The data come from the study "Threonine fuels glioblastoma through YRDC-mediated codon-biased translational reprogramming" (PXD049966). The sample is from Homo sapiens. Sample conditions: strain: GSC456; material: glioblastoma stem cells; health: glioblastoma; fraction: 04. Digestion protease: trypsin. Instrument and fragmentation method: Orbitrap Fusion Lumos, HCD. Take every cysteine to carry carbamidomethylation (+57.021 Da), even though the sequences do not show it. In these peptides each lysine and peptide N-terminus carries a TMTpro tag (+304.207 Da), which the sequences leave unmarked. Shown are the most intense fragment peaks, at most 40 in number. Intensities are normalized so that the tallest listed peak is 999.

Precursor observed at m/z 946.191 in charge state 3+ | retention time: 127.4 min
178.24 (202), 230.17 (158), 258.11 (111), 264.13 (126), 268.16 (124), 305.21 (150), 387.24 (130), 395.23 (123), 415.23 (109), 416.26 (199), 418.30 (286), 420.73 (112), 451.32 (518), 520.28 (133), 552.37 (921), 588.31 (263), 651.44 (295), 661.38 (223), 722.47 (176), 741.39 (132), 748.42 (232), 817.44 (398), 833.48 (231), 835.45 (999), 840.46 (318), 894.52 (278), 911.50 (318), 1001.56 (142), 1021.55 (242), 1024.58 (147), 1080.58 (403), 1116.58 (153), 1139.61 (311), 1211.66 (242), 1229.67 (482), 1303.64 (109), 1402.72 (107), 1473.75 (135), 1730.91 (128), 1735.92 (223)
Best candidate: DLQSSPPSLPLGFLGEGDAVTK, 0.98
PTMs: only the fixed ones | Monoisotopic mass: 2835.5515 Da | Bond coverage: 11 of 21 | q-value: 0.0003 | From protein: Transcription factor SOX-13 (SOX13, Q9UN79) | Neutral mass: 2835.551 Da
Identified fragments:
178.24 202 none
230.17 158 none
258.11 111 none
264.13 126 none
268.16 124 internal-PLG
305.21 150 intact tag
387.24 130 none
395.23 123 internal-PPSL
415.23 109 internal-PLGF
416.26 199 none
418.30 286 none
420.73 112 none
451.32 518 y1
520.28 133 none
552.37 921 y2
588.31 263 none
651.44 295 y3
661.38 223 b3
722.47 176 y4
741.39 132 none
748.42 232 b4
817.44 398 b5-H2O
833.48 231 none
835.45 999 b5
840.46 318 none
894.52 278 y6
911.50 318 none
1001.56 142 y17++
1021.55 242 none
1024.58 147 none
1080.58 403 y8
1116.58 153 b8
1139.61 311 none
1211.66 242 b9-H2O
1229.67 482 b9
1303.64 109 none
1402.72 107 none
1473.75 135 none
1730.91 128 none
1735.92 223 none